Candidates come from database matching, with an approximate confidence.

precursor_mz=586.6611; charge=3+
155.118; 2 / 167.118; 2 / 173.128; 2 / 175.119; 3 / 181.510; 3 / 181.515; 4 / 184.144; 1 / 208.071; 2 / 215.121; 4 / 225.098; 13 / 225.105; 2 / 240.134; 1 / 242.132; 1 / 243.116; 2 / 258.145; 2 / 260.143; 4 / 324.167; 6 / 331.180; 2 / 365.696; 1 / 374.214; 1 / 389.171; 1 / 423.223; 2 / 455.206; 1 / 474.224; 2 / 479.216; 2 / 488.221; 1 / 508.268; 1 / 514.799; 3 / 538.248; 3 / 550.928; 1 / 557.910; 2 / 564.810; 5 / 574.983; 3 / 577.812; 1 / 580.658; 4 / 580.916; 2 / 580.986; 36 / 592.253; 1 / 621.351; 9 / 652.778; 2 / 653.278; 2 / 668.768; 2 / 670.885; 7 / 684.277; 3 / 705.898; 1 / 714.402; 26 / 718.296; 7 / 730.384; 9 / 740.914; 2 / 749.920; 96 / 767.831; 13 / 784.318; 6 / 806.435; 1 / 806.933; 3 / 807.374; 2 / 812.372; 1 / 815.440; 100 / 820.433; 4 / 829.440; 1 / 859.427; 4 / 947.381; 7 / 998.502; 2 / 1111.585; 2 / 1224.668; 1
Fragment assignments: y1 at 175.119, y7 at 730.384, y7++ at 365.696, y8 at 859.427, y9++ at 508.268, y10++ at 564.810, y11++ at 621.351, y12++ at 670.885, y13++ at 714.402, y14++ at 749.920, y15++ at 815.440, b2 at 260.143, b3 at 331.180, b9++ at 514.799, y9-NH3 at 998.502, y10-NH3 at 1111.585, y11-NH3 at 1224.668, y14-H2O++ at 740.914, y15-H2O++ at 806.435, y15-NH3++ at 806.933, b2-H2O at 242.132, b2-NH3 at 243.116, p-H2O+++ at 580.658, p-NH3+++ at 580.986, int. ASV-H2O at 240.134, int. ASV at 258.145
Rank 1: KMASVLLREPSSGNLR, almost certain
Molecular formula: C74H132N24O23S
Theoretical neutral mass: 1756.9618 Da
Precursor mass error: -0.2 ppm
Intensity explained: 74%
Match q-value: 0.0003
Species: Chlamydomonas reinhardtii
Observed mass: 1756.961 Da
Order not fixed by the main ion series: P10-L15

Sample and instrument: Sample source (organism): Chlamydomonas reinhardtii. Sample conditions: strain: CC-4422 (dhc1b-3, mt+); genotype: dhc1b-3 temperature-sensitive dynein-2 heavy chain mutant; material: cilia; treatment: 34 °C for 10 hours, in situ DSSO cross-linking; medium: Tris-acetate-phosphate (TAP); extract: DSSO cross-linked peptides, size exclusion chromatography fraction; fraction: SEC B12. The enzyme used for digestion was trypsin. Data acquired on Orbitrap Eclipse.